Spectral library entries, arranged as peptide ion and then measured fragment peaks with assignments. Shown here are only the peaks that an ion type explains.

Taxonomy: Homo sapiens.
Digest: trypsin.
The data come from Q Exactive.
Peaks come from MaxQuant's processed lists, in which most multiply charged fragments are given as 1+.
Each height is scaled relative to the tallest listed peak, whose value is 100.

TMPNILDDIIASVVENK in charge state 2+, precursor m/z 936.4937
205.0995	17	a2
212.1021	61	internal PN
233.0919	5	b2
261.1553	8	y2
302.1528	4	a3
325.1851	41	internal PNI
438.2712	7	internal PNIL
489.2650	21	y4
540.2401	5	b5-NH3
675.3626	7	y6
746.4056	16	y7
859.4861	33	y8
1087.5896	10	y10
1202.6180	25	y11
1315.6925	45	y12
1639.8832	100	y15
Match confidence: high

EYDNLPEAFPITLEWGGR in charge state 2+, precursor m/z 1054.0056
175.1185	1	y1
215.1385	1	internal IT
227.1016	3	internal PE
228.1333	2	internal NL
230.0765	4	internal DN
265.1170	3	a2
275.1008	1	b2-H2O
298.1393	6	internal PEA
390.1286	2	b3-H2O
445.2065	2	internal PEAF
475.2335	4	y4
504.1729	3	b4-H2O
522.1830	4	b4
604.2877	2	y5
607.2691	5	a5
617.2514	8	b5-H2O
635.2653	9	b5
717.3685	3	y6
736.8757	2	y13++
818.4078	4	y7
1028.5505	42	y9
1175.6150	13	y10
1246.6508	8	y11
1375.6821	2	y12
1472.7480	100	y13
Match confidence: high